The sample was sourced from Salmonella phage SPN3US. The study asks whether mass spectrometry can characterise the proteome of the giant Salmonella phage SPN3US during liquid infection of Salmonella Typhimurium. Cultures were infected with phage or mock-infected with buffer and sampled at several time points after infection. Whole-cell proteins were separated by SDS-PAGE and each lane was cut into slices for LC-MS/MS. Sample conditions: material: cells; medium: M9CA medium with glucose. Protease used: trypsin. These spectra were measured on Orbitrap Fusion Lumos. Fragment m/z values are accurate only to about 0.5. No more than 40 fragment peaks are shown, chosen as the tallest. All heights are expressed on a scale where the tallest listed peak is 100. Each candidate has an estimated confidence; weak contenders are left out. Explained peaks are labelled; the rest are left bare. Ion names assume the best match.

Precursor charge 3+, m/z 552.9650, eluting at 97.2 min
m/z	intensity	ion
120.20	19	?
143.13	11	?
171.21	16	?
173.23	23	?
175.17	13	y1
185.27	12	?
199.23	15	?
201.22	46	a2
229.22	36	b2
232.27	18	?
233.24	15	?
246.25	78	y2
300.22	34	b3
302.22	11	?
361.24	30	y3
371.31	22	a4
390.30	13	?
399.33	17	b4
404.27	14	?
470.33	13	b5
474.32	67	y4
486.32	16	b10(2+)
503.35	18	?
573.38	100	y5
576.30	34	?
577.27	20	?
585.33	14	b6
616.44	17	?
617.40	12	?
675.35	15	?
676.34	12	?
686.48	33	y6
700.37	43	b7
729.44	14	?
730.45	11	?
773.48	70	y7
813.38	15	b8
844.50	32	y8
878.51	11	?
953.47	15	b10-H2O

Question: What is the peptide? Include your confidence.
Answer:
1) VEAVADDLASLVLDAR | 99%

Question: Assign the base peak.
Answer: m/z 573.38: y5, the last 5 residues (VLDAR), charge 1+.

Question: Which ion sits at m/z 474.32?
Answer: Peak m/z 474.32 -> y4: the last 4 residues (LDAR), charge 1+.

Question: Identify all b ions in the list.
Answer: b2, b3, b4, b5, b6, b7, b8 and b10.